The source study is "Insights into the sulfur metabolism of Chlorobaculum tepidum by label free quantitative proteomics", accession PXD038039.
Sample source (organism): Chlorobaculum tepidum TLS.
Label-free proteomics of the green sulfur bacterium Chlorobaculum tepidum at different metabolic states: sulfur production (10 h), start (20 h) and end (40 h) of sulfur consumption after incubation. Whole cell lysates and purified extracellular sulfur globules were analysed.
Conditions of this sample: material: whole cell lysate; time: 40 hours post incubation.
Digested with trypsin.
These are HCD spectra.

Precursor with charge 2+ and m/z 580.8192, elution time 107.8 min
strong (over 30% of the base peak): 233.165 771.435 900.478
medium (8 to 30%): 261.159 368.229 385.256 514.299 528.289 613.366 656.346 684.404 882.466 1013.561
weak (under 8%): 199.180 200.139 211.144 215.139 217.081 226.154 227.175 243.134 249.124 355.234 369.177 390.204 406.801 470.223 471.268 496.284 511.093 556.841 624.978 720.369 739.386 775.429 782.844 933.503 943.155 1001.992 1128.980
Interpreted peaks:
211.144 int(PL)
215.139 int(LE-CO)
217.081 int(ES)
233.165 a2
243.134 int(LE)
261.159 b2
368.229 y3-NH3
385.256 y3
390.204 b3
496.284 y4-H2O
514.299 y4
613.366 y5
684.404 y6
771.435 y7
882.466 y8-H2O
900.478 y8
1013.561 y9
Matches:
1) FLESAVEPLR (confidence 99%)
PTMs: none; Calculated monoisotopic mass: 1159.6237 Da; Error: +0.1 ppm; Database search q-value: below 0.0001; Species: Chlorobaculum tepidum; Neutral mass: 1159.624 Da
Likely also present: SPEGVLVGTVM[Oxidation]QGGPAAR/3 at m/z 581.30, with b5 470.223, y5 471.268, y6 528.289, y7 656.346